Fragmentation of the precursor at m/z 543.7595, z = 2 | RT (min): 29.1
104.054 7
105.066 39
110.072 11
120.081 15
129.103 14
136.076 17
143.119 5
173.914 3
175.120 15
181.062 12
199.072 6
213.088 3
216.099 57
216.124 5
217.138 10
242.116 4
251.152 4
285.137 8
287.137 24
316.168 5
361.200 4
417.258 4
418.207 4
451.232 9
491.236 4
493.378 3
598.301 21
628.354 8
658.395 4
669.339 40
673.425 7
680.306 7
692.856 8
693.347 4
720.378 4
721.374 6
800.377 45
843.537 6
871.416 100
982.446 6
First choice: SQAMAFFER (secure, 99%)
Modifications: none | Chemical formula: C48H71N13O14S | Theoretical neutral mass: 1085.4964 Da | Neutral mass: 1085.504 Da
Annotated peaks: 175.120: y1, 451.232: y3, 598.301: y4, 669.339: y5, 800.377: y6, 871.416: y7, 216.099: b2, 287.137: b3, 982.446: y8-NH3, 491.236: y8-H2O^2, 199.072: b2-NH3, 104.054: immonium M, 120.081: immonium F

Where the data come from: Digested with trypsin. Precursors were fragmented using HCD; instrument: Orbitrap Exploris 480.